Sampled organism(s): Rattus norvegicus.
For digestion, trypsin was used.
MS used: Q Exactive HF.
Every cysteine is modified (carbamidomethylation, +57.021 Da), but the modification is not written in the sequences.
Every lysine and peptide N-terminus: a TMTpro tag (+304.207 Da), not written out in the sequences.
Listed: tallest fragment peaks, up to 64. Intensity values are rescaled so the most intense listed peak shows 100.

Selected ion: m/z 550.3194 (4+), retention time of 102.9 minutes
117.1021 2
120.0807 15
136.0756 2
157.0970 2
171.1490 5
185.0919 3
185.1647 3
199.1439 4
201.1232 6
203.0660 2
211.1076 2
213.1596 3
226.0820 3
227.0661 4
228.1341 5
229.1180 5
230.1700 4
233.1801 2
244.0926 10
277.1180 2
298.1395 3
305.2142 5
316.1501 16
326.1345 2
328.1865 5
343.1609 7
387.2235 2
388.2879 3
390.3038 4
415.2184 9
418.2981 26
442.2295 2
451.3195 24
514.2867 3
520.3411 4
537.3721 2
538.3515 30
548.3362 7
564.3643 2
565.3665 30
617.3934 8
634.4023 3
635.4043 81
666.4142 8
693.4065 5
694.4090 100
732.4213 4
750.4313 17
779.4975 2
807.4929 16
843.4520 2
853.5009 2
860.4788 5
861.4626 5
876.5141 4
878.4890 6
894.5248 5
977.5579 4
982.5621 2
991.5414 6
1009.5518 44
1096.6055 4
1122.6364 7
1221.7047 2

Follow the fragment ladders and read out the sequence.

A precursor at m/z 550.3194 with charge 4+ means a neutral mass of 2197.248 Da.

For the y series, read from the C-terminus and start from water plus a proton (19.018):
y1 451.3195: +432.3017 = K(+304.21)
y2 538.3515: +87.0320 = S
y3 635.4043: +97.0528 = P
y4 750.4313: +115.0270 = D
y5 878.4890: +128.0577 = Q
y6 977.5579: +99.0689 = V
Final y -> MH+: 1220.70 = unidentified residues

b series, read from the N-terminus, starting from a proton (1.007):
b1 418.2981: +417.2908 = L/I with the terminal +304.21
b2 565.3665: +147.0684 = F
b3 694.4090: +129.0425 = E
b4 807.4929: +113.0839 = L/I
b5 894.5248: +87.0319 = S
b6 1009.5518: +115.0270 = D
b7 1122.6364: +113.0846 = L/I
b8 1221.7047: +99.0683 = V

The matching peptide is LFEISDIVVQDPSK; 2197.249 Da is its calculated mass. These steps cannot tell L from I.

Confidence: confident, 99%
Annotation: [(120.0807, "imm F"), (157.0970, "internal-PS-CO"), (171.1490, "internal-VV-CO"), (185.0919, "internal-PS"), (185.1647, "internal-IV-CO"), (199.1439, "internal-VV"), (201.1232, "internal-IS"), (203.0660, "internal-SD"), (213.1596, "internal-IV"), (228.1341, "internal-VQ"), (229.1180, "internal-DI"), (244.0926, "internal-QD"), (277.1180, "internal-FE"), (298.1395, "internal-ISD-H2O"), (305.2142, "tag ion"), (316.1501, "internal-ISD"), (328.1865, "internal-DIV"), (343.1609, "internal-VQD"), (390.3038, "a1+"), (415.2184, "internal-SDIV"), (418.2981, "b1+"), (442.2295, "internal-VVQD"), (451.3195, "y1+"), (520.3411, "y2-H2O+"), (537.3721, "a2+"), (538.3515, "y2+"), (565.3665, "b2+"), (617.3934, "y3-H2O+"), (635.4043, "y3+"), (666.4142, "a3+"), (694.4090, "b3+"), (732.4213, "y4-H2O+"), (750.4313, "y4+"), (779.4975, "a4+"), (807.4929, "b4+"), (860.4788, "y5-H2O+"), (861.4626, "y5-NH3+"), (876.5141, "b5-H2O+"), (878.4890, "y5+"), (894.5248, "b5+"), (977.5579, "y6+"), (991.5414, "b6-H2O+"), (1009.5518, "b6+"), (1122.6364, "b7+"), (1221.7047, "b8+")]